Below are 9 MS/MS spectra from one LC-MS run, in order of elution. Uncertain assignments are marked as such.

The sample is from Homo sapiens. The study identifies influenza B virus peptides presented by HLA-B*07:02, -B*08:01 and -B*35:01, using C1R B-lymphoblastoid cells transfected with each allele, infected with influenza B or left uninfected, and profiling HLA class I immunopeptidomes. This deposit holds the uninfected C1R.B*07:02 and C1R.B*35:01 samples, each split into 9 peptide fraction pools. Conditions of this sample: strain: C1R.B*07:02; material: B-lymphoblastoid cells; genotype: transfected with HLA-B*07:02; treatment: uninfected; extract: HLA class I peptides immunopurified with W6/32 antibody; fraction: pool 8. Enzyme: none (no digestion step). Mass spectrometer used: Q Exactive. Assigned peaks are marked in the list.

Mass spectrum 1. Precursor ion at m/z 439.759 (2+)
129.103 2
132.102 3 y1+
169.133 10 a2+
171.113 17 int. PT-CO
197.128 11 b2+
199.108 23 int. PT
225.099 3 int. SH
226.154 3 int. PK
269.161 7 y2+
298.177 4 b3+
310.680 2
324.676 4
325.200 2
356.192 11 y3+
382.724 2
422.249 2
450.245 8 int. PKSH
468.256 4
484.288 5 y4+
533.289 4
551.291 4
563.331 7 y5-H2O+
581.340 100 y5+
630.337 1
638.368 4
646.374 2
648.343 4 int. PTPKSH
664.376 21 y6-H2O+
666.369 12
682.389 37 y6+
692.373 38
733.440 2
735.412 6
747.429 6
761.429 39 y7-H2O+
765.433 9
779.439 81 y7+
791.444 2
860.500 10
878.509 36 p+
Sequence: VPTPKSHL
Probability correct: 99%

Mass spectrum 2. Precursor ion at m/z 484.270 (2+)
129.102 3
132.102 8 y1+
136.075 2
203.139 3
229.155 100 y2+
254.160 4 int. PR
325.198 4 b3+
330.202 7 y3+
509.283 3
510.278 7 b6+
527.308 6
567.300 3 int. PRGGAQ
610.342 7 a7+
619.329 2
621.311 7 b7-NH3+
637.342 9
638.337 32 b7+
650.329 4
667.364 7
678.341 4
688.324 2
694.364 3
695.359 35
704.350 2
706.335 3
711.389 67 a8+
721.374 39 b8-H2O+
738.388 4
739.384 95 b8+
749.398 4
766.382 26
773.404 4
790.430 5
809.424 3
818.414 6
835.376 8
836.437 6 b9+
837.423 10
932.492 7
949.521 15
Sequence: APRGGAQTPL
Probability correct: 95%

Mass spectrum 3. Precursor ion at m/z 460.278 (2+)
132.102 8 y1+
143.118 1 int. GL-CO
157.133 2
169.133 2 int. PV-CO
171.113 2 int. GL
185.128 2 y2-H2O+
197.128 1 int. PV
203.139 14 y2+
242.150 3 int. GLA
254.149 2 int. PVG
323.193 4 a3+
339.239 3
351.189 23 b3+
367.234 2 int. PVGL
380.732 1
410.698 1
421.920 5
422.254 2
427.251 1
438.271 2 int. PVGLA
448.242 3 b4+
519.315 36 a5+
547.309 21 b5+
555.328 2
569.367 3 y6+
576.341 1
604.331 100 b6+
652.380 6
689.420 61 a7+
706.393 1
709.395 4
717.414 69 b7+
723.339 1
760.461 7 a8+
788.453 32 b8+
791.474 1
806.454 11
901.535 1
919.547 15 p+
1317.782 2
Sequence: RGHPVGLAL
Probability correct: 95%

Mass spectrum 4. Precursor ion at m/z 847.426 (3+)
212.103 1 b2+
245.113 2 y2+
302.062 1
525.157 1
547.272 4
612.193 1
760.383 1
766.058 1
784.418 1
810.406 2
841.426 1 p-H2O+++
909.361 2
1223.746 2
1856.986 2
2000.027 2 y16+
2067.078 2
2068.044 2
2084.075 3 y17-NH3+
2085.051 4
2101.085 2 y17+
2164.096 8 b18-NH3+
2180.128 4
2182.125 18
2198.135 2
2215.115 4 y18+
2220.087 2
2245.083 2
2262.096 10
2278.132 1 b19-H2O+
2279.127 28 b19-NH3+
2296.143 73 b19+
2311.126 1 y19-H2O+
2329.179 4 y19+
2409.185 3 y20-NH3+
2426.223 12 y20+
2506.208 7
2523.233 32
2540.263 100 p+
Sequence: NPNNTFYATKRLIGRRYDDPE
Probability correct: 90%

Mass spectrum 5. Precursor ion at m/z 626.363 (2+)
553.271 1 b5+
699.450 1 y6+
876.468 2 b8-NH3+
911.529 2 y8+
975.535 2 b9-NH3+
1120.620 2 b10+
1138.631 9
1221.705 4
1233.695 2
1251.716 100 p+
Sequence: SPRPDRALVQL
Probability correct: 90%

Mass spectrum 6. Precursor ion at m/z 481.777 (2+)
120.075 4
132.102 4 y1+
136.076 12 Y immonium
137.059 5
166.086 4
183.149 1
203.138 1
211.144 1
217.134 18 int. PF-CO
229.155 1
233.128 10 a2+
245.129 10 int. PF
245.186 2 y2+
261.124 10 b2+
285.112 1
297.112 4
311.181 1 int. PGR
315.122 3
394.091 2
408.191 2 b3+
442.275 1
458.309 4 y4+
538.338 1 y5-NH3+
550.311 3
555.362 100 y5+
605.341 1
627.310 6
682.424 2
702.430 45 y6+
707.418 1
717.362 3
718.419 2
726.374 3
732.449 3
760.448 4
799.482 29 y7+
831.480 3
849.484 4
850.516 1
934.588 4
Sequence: YPFPGRLL
Probability correct: 95%

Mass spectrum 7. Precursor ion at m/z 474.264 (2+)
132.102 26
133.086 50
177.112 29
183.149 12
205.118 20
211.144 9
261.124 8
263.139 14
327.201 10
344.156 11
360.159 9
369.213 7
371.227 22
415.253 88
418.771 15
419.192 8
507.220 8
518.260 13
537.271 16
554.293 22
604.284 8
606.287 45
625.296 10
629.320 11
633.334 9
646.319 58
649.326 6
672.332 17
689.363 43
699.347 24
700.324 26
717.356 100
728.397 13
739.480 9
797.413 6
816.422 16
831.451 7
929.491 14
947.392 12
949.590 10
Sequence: unidentified

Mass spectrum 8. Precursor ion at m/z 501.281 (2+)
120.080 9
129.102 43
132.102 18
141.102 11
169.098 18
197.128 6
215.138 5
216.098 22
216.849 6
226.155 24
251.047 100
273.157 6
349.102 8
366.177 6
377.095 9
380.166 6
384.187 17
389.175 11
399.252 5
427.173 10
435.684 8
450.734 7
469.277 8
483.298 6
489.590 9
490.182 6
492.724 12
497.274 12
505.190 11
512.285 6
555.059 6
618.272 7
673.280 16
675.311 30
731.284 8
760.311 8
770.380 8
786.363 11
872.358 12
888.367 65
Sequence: none found

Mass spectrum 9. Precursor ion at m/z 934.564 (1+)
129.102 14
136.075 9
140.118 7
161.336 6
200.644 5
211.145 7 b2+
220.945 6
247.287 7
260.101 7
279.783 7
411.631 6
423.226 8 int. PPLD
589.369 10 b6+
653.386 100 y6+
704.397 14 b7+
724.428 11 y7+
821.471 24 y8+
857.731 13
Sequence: IPAPPLDVL
Probability correct: 95%